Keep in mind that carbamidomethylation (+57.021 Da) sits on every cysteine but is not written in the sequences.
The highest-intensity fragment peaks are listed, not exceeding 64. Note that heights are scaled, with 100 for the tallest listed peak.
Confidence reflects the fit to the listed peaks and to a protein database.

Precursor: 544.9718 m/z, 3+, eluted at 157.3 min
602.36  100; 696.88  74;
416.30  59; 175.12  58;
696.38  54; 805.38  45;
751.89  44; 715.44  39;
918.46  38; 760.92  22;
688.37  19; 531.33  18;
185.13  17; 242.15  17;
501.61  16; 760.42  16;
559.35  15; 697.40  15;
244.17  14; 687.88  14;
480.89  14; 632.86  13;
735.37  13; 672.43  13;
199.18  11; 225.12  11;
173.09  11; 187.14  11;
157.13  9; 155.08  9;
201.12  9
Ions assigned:
y1+ +R 175.12
y3+ +LK 416.30
y4+ +D 531.33
y5+ +A 602.36
y6+ +L 715.44
y12++ 696.38
y13++ +Q 760.42
b2+ +LQ 242.15
b7+ 805.38
b8+ +L 918.46
y12-NH3++ 687.88
y13-NH3++ 751.89
b2-NH3+ 225.12
AL-CO internal 157.13
AL internal 185.13
y12++ M+1 696.88
y13++ M+1 760.92
Candidates, best first:
1) LQQNVEALLADLKR plus a sodium ion in place of a proton (+21.982 Da), site not determined [90%]
Protein: Large ribosomal subunit protein uL1 (rplA, Q9HWC6) | Residues: 185-198 | Observed mass: 1631.894 Da

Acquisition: Organism of origin: Pseudomonas aeruginosa PAO1. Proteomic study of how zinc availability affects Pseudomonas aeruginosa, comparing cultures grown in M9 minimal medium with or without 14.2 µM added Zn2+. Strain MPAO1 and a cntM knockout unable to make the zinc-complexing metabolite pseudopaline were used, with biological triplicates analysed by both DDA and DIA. Sample details: material: cells; medium: M9 minimal medium; time: 16 h (mid-log phase). The digest was prepared with trypsin. Acquisition was done on Q Exactive.